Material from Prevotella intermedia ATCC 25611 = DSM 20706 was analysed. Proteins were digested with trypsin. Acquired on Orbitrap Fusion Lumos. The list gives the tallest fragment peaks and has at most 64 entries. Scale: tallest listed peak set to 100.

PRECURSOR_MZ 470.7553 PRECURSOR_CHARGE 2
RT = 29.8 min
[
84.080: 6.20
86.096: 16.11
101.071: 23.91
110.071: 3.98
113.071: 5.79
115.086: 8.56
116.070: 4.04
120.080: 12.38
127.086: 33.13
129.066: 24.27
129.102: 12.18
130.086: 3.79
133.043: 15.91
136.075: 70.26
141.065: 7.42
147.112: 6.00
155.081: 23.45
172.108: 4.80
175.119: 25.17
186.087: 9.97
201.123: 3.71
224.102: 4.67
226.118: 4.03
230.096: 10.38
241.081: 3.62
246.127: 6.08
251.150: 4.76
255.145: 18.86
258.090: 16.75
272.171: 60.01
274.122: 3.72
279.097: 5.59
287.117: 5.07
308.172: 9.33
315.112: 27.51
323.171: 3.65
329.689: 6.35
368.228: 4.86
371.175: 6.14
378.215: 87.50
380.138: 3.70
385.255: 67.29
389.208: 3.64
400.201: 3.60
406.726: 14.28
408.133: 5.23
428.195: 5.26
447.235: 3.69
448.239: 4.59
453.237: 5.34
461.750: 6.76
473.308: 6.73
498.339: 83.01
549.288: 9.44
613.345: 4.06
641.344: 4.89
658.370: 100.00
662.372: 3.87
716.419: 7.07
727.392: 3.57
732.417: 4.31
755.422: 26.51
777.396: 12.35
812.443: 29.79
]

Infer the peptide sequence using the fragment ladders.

Precursor (2+) at m/z 470.7553: neutral mass 939.496 Da.

Series: y; read from: C-terminus; start: water plus a proton (19.018):
y1 175.119: +156.101 = R
y2 272.171: +97.052 = P
y3 385.255: +113.084 = L/I
y4 498.339: +113.084 = L/I
y5 658.370: +160.031 = C(+57.02)
y6 755.422: +97.052 = P
y7 812.443: +57.021 = G
Last y ion to whole peptide (MH+): 128.06 = a gap consistent with Q, or A + G

Beginning at a proton (1.007), read the b ions from the N-terminus:
b 129.066: +128.059 = a gap consistent with Q, or A + G
b 186.087: +57.021 = G

Putting the steps together: <128.059>GPC(cam)LLPR. This is not a full sequence. Leu and Ile weigh the same, so both are written L.

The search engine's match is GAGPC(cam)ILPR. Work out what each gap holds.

GA weighs 128.059, for the gap of 128.059.
Whole peptide: calculated 939.496 Da, measured 939.496.

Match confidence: secure, 99%
Annotation:
* 175.119 = y1+
* 272.171 = y2+
* 385.255 = y3+
* 498.339 = y4+
* 658.370 = y5+
* 329.689 = y5++
* 755.422 = y6+
* 378.215 = y6++
* 812.443 = y7+
* 406.726 = y7++
* 129.066 = b2+
* 186.087 = b3+
* 255.145 = y2-NH3+
* 368.228 = y3-NH3+
* 641.344 = y5-NH3+
* 101.071 = a2+
* 461.750 = p-H2O++
* 127.086 = internal GP-CO
* 155.081 = internal GP
* 226.118 = internal AGP
* 230.096 = internal PC(cam)-CO
* 246.127 = internal C(cam)I-CO
* 258.090 = internal PC(cam)
* 274.122 = internal C(cam)I
* 315.112 = internal GPC(cam)
* 371.175 = internal PC(cam)I
* 428.195 = internal GPC(cam)I
* 86.096 = Imm-L/I
* 133.043 = Imm-C(cam)